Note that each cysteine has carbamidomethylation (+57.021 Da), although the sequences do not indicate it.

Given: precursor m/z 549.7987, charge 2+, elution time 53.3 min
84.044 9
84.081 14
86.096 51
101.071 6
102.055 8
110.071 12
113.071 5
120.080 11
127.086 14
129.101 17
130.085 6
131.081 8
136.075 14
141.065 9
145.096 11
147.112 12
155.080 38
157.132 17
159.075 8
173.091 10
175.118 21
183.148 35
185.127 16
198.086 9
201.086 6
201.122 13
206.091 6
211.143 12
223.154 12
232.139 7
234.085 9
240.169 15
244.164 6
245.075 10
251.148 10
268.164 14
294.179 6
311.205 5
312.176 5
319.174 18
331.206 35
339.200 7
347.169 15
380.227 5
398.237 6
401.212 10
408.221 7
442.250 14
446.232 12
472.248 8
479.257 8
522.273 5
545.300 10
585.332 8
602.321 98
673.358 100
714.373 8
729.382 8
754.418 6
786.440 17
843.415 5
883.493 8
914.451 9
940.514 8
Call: GTGPIAGVDVGR
Certainty: 0.99
Other possibilities: n/a
Modifications: none; Molecular formula: C46H79N15O16; Monoisotopic mass: 1097.5829 Da; Precursor mass error: -0.1 ppm; Matched intensity: 63%; Precursor neutral mass: 1097.583 Da; Order not fixed by the main ion series: G1-T2
Explained peaks:
175.12,y1 +R
232.14,y2 +G
331.21,y3 +V
446.23,y4 +D
545.30,y5 +V
602.32,y6 +G
673.36,y7 +A
786.44,y8 +I
883.49,y9 +P
442.25,y9++
940.51,y10 +G
159.08,b2 +GT
141.07,b2-H2O
198.09,b3-H2O
408.22,b5-H2O
479.26,b6-H2O
131.08,a2
127.09,int. GP-CO
155.08,int. GP
157.13,int. IA-CO
183.15,int. PI-CO
185.13,int. IA
211.14,int. PI
268.16,int. GPI
339.20,int. GPIA
86.10,imm(L/I)

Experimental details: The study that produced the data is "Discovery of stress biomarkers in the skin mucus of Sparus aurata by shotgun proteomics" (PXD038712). In terms of species, the sample is from Sparus aurata. Recorded for this sample: material: skin mucus; treatment: hypoxia. enzyme=trypsin. Data were collected on Q Exactive.